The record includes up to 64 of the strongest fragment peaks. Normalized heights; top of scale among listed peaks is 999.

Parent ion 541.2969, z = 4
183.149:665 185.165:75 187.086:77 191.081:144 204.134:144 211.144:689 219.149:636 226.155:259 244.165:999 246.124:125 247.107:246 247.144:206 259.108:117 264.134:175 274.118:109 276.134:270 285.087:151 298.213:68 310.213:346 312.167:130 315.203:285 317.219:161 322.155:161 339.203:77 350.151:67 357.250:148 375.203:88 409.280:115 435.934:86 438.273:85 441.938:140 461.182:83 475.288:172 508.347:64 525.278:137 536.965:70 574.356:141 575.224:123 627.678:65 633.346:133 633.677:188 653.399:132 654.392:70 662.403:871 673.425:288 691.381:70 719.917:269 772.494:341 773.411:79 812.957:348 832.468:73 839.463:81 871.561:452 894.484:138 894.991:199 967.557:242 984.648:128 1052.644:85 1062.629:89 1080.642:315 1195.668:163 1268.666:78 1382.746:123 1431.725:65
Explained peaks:
244.17  y2
662.40  y11^2
219.15  a2
812.96  y13^2
719.92  y12^2
226.16  y2-H2O
247.14  b2
894.99  y14^2 iso1
357.25  y3
441.94  y11^3
894.48  y14^2
653.40  y11-H2O^2
375.20  b3
Candidates:
1. VFQYWDPERIETIKLPK: strong
Mods: none; Formula: C103H156N24O27; Monoisotopic mass: 2161.1572 Da; Precursor mass error: +0.6 ppm; Share of listed intensity explained: 34%; Bond coverage: 7 of 16; From protein: ABC transporter, periplasmic substrate-binding protein (CT0670, Q8KEL8); Organism: Chlorobaculum tepidum

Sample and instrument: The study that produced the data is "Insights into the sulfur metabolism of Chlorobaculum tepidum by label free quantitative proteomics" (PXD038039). Source organism: Chlorobaculum tepidum TLS. Experimental condition: material: whole cell lysate; time: 40 hours post incubation. Digested with trypsin. Note that fragmentation was by HCD.